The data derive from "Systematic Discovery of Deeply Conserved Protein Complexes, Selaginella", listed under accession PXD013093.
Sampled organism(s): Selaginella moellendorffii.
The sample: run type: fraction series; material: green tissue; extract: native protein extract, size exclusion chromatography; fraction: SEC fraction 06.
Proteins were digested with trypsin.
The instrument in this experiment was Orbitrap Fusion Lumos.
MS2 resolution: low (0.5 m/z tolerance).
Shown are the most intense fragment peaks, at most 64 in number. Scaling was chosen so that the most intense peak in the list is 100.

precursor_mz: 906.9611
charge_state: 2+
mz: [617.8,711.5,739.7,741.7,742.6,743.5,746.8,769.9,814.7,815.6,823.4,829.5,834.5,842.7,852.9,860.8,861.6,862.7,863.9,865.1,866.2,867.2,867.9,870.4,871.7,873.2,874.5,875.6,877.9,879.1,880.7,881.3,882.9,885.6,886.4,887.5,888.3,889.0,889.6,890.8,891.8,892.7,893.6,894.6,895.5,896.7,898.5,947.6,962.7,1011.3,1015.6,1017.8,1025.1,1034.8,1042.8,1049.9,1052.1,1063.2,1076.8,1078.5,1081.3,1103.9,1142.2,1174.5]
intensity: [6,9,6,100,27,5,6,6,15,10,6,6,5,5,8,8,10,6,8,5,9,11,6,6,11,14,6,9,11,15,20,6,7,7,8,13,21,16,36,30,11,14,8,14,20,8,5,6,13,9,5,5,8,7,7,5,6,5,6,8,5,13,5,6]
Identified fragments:
y16^2	814.7
b9-NH3	834.5
y17^2	871.7
y9 or b10-H2O	962.7
y11	1174.5
Interpretation: ANPVAGEVLESNAGESLR
Match probability: 70%
Alternative assignments: none in contention